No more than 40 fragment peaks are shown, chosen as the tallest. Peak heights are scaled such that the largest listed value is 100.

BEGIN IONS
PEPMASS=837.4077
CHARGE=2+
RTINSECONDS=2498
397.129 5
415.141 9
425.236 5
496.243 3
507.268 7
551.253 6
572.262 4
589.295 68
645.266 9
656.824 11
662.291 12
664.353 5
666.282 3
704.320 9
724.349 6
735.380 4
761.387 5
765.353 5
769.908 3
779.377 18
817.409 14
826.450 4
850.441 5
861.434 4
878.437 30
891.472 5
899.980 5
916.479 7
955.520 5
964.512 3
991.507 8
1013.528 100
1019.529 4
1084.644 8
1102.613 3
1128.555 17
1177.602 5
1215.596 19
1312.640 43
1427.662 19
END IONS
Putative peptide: VFDPSDPVLDPMWR
How sure: very strong
Other candidates: none in contention
Mods: none; Chemical formula: C77H112N18O22S; Calculated mass: 1672.7919 Da; Precursor mass error: +5.3 ppm; Taxon: Arabidopsis thaliana; Order not fixed by the main ion series: V1-F2, P11-R14
Peak labels:
- 589.295: y4+
- 704.320: y5+
- 817.409: y6+
- 916.479: y7+
- 1013.528: y8+
- 507.268: y8++
- 1128.555: y9+
- 1215.596: y10+
- 1312.640: y11+
- 656.824: y11++
- 1427.662: y12+
- 572.262: y4-NH3+
- 496.243: PSDPV internal

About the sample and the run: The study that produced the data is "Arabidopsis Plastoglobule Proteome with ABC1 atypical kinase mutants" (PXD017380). The sample was obtained from Arabidopsis thaliana. Sample conditions: strain: Col-0; time: 2.5 weeks growth; medium: soil, 16 hour photoperiod. Peptides were produced with trypsin as the protease. Run on Q Exactive.